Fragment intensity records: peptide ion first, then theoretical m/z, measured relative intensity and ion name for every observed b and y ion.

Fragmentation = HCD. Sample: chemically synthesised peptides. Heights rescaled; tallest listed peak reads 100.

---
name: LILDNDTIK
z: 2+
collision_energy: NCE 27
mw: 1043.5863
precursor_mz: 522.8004
peakList:
  - [147.11, 2, "y1"]
  - [227.18, 26, "b2"]
  - [361.24, 2, "y3"]
  - [409.72, 4, "y7(2+)"]
  - [466.26, 2, "y8(2+)"]
  - [590.31, 7, "y5"]
  - [705.34, 19, "y6"]
  - [818.43, 100, "y7"]
  - [931.51, 7, "y8"]

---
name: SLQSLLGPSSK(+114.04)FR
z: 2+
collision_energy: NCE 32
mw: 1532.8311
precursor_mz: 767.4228
peakList:
  - [175.12, 3, "y1"]
  - [201.12, 9, "b2"]
  - [322.19, 2, "y2"]
  - [329.18, 11, "b3"]
  - [416.21, 9, "b4"]
  - [418.22, 2, "y6(2+)"]
  - [446.74, 1, "y7(2+)"]
  - [503.28, 1, "y8(2+)"]
  - [529.30, 4, "b5"]
  - [564.33, 2, "y3"]
  - [642.38, 2, "b6"]
  - [651.36, 3, "y4"]
  - [699.40, 1, "b7"]
  - [738.39, 2, "y5"]
  - [835.44, 39, "y6"]
  - [892.46, 100, "y7"]
  - [1005.55, 59, "y8"]
  - [1118.63, 12, "y9"]
  - [1205.66, 22, "y10"]
  - [1333.72, 3, "y11"]

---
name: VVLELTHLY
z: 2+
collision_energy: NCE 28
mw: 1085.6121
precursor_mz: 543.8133
peakList:
  - [182.08, 3, "y1"]
  - [199.14, 55, "b2"]
  - [295.17, 3, "y2"]
  - [312.23, 6, "b3"]
  - [432.22, 11, "y3"]
  - [441.27, 4, "b4"]
  - [444.74, 13, "y7(2+)"]
  - [494.28, 2, "y8(2+)"]
  - [533.27, 11, "y4"]
  - [646.36, 22, "y5"]
  - [775.40, 28, "y6"]
  - [792.46, 2, "b7"]
  - [888.48, 100, "y7"]
  - [905.55, 2, "b8"]
  - [987.55, 9, "y8"]

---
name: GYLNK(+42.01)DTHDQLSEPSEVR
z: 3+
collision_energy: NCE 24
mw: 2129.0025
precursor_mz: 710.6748
peakList:
  - [175.12, 1, "y1"]
  - [221.09, 24, "b2"]
  - [274.19, 5, "y2"]
  - [294.16, 14, "y5(2+)"]
  - [334.18, 10, "b3"]
  - [448.22, 3, "b4"]
  - [490.26, 1, "y4"]
  - [587.31, 52, "y5"]
  - [607.78, 17, "b10(2+)"]
  - [618.32, 6, "b5"]
  - [648.81, 5, "y11(2+)"]
  - [664.32, 10, "b11(2+)"]
  - [699.34, 18, "y12(2+)"]
  - [707.83, 5, "b12(2+)"]
  - [716.36, 13, "y6"]
  - [733.35, 1, "b6"]
  - [756.85, 22, "y13(2+)"]
  - [772.35, 5, "b13(2+)"]
  - [803.39, 39, "y7"]
  - [841.90, 29, "y14(2+)"]
  - [898.92, 100, "y15(2+)"]
  - [916.47, 9, "y8"]
  - [955.47, 61, "y16(2+)"]
  - [971.46, 1, "b8"]
  - [1044.53, 3, "y9"]
  - [1086.49, 1, "b9"]
  - [1159.56, 3, "y10"]
  - [1214.54, 5, "b10"]
  - [1327.63, 4, "b11"]
  - [1543.70, 1, "b13"]

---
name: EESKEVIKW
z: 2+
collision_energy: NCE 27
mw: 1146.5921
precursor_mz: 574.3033
peakList:
  - [205.10, 93, "y1"]
  - [259.09, 23, "b2"]
  - [333.19, 100, "y2"]
  - [346.12, 4, "b3"]
  - [401.74, 3, "y6(2+)"]
  - [445.26, 52, "y7(2+)"]
  - [446.28, 21, "y3"]
  - [472.26, 15, "b8(2+)"]
  - [474.22, 5, "b4"]
  - [509.78, 14, "y8(2+)"]
  - [545.34, 12, "y4"]
  - [603.26, 18, "b5"]
  - [674.39, 20, "y5"]
  - [702.33, 49, "b6"]
  - [802.48, 8, "y6"]
  - [815.41, 95, "b7"]
  - [889.51, 46, "y7"]
  - [943.51, 45, "b8"]
  - [1018.56, 2, "y8"]

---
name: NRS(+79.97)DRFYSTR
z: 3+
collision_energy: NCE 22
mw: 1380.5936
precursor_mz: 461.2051
peakList:
  - [175.12, 6, "y1"]
  - [271.15, 5, "b2"]
  - [355.14, 64, "b5(2+)"]
  - [363.20, 10, "y3"]
  - [415.22, 64, "y6(2+)"]
  - [438.15, 29, "b3"]
  - [472.73, 100, "y7(2+)"]
  - [510.21, 4, "b7(2+)"]
  - [526.26, 18, "y4"]
  - [553.18, 20, "b4"]
  - [553.72, 2, "b8(2+)"]
  - [556.23, 7, "y8(2+)"]
  - [604.25, 3, "b9(2+)"]
  - [673.33, 36, "y5"]

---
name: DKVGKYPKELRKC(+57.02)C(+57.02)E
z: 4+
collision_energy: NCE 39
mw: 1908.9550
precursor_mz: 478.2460
peakList:
  - [148.06, 21, "y1"]
  - [244.13, 22, "b2"]
  - [308.09, 13, "y2"]
  - [343.20, 15, "b3"]
  - [346.19, 3, "b6(2+)"]
  - [349.19, 18, "b9(3+)"]
  - [400.22, 5, "b4"]
  - [407.20, 13, "y9(3+)"]
  - [433.20, 15, "y6(2+)"]
  - [461.56, 2, "y10(3+)"]
  - [468.12, 5, "y3"]
  - [497.73, 9, "y7(2+)"]
  - [504.26, 3, "y11(3+)"]
  - [523.26, 10, "y12(3+)"]
  - [528.31, 6, "b5"]
  - [556.28, 9, "y13(3+)"]
  - [561.77, 33, "y8(2+)"]
  - [588.31, 2, "b14(3+)"]
  - [596.22, 4, "y4"]
  - [610.30, 100, "y9(2+)"]
  - [691.38, 2, "b6"]
  - [691.83, 26, "y10(2+)"]
  - [752.32, 4, "y5"]
  - [755.88, 1, "y11(2+)"]
  - [784.39, 12, "y12(2+)"]
  - [865.40, 13, "y6"]
  - [994.44, 17, "y7"]
  - [1122.54, 8, "y8"]
  - [1219.59, 8, "y9"]